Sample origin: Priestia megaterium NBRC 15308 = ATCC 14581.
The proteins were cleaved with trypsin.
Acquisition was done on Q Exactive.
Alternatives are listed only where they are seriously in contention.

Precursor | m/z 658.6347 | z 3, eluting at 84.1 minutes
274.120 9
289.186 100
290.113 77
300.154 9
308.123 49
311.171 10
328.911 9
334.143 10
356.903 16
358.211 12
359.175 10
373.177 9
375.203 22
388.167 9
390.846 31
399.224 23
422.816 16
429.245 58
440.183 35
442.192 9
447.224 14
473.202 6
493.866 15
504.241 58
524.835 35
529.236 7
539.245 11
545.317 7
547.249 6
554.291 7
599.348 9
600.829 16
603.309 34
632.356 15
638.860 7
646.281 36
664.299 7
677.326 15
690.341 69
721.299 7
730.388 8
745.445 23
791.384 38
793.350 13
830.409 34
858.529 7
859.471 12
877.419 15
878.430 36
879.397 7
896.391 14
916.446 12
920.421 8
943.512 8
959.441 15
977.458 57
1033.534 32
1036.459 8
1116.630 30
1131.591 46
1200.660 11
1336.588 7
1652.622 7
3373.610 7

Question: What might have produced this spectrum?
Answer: QYTGVDFWGETSVEEAR, confident

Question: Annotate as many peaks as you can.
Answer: y3 = 375.203, y4 = 504.241, y5 = 603.309, y6 = 690.341, y7 = 791.384, y8 = 920.421, y9 = 977.458, b6 = 664.299, y9-H2O = 959.441, b2-H2O = 274.120, b6-H2O = 646.281, b7-H2O = 793.350, b9-H2O = 1036.459

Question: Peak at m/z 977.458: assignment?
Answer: At m/z 977.458: y9, corresponding to the last 9 residues (GETSVEEAR), charge 1+.

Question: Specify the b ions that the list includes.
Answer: b6.

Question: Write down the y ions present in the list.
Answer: y3, y4, y5, y6, y7, y8 and y9.